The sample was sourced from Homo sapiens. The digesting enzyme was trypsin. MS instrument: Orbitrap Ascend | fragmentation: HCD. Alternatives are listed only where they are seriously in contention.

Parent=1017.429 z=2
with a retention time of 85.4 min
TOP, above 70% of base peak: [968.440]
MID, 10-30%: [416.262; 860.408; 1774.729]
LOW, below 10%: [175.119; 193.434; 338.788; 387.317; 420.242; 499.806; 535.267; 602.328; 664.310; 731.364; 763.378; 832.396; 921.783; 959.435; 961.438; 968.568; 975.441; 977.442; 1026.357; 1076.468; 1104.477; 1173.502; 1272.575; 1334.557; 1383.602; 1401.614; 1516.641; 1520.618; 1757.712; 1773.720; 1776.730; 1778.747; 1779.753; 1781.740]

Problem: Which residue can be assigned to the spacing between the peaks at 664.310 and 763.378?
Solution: Delta = 99.068; match: valine (V) (residue mass 99.068).

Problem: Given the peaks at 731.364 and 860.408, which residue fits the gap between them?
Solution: The match is glutamate (E): gap 129.044, residue mass 129.043.

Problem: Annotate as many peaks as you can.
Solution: 175.119: y1 | 416.262: y3 | 420.242: b1 | 535.267: b2 | 602.328: y5 | 664.310: b3 | 731.364: y6 | 763.378: b4 | 832.396: b5-H3PO4 | 860.408: y7 | 961.438: b6-H3PO4 | 968.440: precursor-H3PO4²⁺ | 975.441: y8 | 1076.468: b7-H3PO4 | 1104.477: y9 | 1173.502: y10-H3PO4 | 1272.575: y11-H3PO4 | 1334.557: b9-H3PO4 | 1401.614: y12-H3PO4 | 1516.641: y13-H3PO4 | 1520.618: b11-H3PO4

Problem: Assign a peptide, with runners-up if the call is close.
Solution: [+304.2071]-DDEVS[+79.9663]EDEEADQLR, secure

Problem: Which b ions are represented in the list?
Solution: b1, b2, b3 and b4.